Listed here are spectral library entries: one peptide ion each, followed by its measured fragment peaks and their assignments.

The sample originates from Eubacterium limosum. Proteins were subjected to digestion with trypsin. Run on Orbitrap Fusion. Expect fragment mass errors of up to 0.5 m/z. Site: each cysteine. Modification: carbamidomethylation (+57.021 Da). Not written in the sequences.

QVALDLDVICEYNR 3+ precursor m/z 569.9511
peak 289.1 I=16 = y2
peak 290.1 I=10
peak 362.1 I=11
peak 371.4 I=58 = y5 2+
peak 395.3 I=9
peak 419.0 I=16
peak 427.8 I=81 = b8 2+
peak 428.7 I=17
peak 435.2 I=11 = y3-NH3
peak 452.2 I=33 = y3
peak 453.1 I=12 = y3 isotope
peak 468.2 I=8 = y7-H2O 2+
peak 475.7 I=32
peak 477.0 I=29
peak 484.3 I=85 = b9 2+
peak 490.8 I=8
peak 517.1 I=8
peak 527.7 I=12
peak 529.2 I=9
peak 532.5 I=10
peak 534.6 I=65 = y8 2+
peak 535.2 I=31
peak 535.8 I=17
peak 539.3 I=9
peak 543.5 I=22
peak 547.2 I=16
peak 548.2 I=13
peak 549.1 I=22
peak 551.2 I=8
peak 555.4 I=11 = b10-H2O 2+
peak 557.6 I=22
peak 558.6 I=74
peak 560.6 I=23
peak 561.6 I=23
peak 562.9 I=19
peak 563.7 I=42
peak 564.6 I=8
peak 581.3 I=51 = y4
peak 582.2 I=14 = y4 isotope
peak 583.6 I=23
peak 592.3 I=8
peak 620.0 I=10
peak 648.7 I=19 = y10 2+
peak 696.8 I=9
peak 710.4 I=24 = b12 2+
peak 724.3 I=10
peak 727.0 I=12
peak 728.6 I=12
peak 741.3 I=100 = y5
peak 742.3 I=32 = y5 isotope
peak 743.3 I=15
peak 755.4 I=19 = b7
peak 756.2 I=9 = b7 isotope
peak 768.0 I=12
peak 780.5 I=12
peak 781.8 I=15
peak 836.5 I=27
peak 837.4 I=11
peak 838.3 I=8
peak 854.4 I=89 = y6 or b8
peak 855.4 I=41
peak 877.3 I=8
peak 967.5 I=37 = b9
peak 968.6 I=10 = b9 isotope
Estimated probability: 99%